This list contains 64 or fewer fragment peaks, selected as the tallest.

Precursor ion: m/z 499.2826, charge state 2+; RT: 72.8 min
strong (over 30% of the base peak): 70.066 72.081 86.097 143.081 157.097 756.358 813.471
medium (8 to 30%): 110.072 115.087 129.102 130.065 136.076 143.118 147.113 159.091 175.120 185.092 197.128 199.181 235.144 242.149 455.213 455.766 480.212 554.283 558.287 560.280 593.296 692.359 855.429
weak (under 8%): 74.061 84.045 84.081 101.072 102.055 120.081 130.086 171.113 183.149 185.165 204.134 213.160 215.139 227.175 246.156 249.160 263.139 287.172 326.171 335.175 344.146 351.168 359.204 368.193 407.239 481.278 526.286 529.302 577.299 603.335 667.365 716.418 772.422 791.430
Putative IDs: {"SPPIDEVIK": "very high, 99%"}
Modifications: none; Monoisotopic mass: 996.5492 Da; Error: +1.5 ppm; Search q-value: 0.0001; Observed mass: 996.551 Da
Interpreted peaks:
* 147.113 = y1
* 603.335 = y5
* 716.418 = y6
* 813.471 = y7
* 407.239 = y7 2+
* 455.766 = y8 2+
* 185.092 = b2
* 129.102 = y1-H2O
* 130.086 = y1-NH3
* 157.097 = a2
* 185.165 = internal VI-CO
* 213.160 = internal VI
* 326.171 = internal PID
* 344.146 = internal DEV
* 455.213 = internal PIDE
* 554.283 = internal PIDEV
* 667.365 = internal PIDEVI
* 70.066 = P immonium
* 72.081 = V immonium
* 84.045 = E-H2O immonium
* 84.081 = K-NH3 immonium
* 86.097 = L/I immonium
* 102.055 = E immonium

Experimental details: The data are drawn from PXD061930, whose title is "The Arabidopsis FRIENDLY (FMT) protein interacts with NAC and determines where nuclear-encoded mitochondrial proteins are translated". Source species: Arabidopsis thaliana. Protein cleavage by trypsin. Note that the instrument was Q Exactive Plus.